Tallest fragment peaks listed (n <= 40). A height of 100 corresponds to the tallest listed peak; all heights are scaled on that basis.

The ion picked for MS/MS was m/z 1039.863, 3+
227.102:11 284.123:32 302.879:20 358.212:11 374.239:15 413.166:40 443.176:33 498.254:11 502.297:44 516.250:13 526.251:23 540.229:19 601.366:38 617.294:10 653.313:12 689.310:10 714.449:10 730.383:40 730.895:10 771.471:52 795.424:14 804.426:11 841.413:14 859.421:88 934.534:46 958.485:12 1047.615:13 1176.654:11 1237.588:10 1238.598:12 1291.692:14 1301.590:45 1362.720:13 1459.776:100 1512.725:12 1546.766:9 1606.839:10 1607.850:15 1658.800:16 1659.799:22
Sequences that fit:
- [Delta:H(2)C(2)]-KM[Oxidation]DVTIEPSEEPLFPADELYGIVGANLK - 0.85
Monoisotopic mass: 3116.5628 Da
Bonds covered: 17 of 27
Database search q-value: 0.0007
Species: Mus musculus
Order not fixed by the main ion series: K1-V4, P8-E11, P12-L13, G24-A25, N26-K28
Identified fragments: 1459.776 = y14, 859.421 = b7, 771.471 = y8, 934.534 = y9, 1301.590 = b11, 502.297 = y5, 413.166 = int. PADE, 730.383 = b6, 601.366 = y6, 443.176 = int. EPSE, 284.123 = int. PAD, 526.251 = int. PADEL, 1659.799 = b14 iso1, 540.229 = int. PSEEP, 1658.800 = b14, 1607.850 = y15 iso1, 374.239 = y3, 795.424 = b7-CH4SO, 841.413 = b7-H2O, 1291.692 = y12, 1047.615 = y10, 516.250 = b4, 1362.720 = y13, 1238.598 = b11-CH4SO iso1, 653.313 = int. PSEEPL, 227.102 = int. EP, 358.212 = int. PLF, 1176.654 = y11, 1237.588 = b11-CH4SO, 714.449 = y7, 617.294 = b5, 689.310 = int. PADELY, 1606.839 = y15

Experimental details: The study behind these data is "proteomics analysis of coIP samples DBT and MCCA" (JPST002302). The sample was taken from Mus musculus. Recorded for this sample: treatment: anti-MCCA antibody pull-down. Enzyme used for proteolysis: trypsin. Tandem mass spectra were obtained on Q Exactive by means of HCD fragmentation.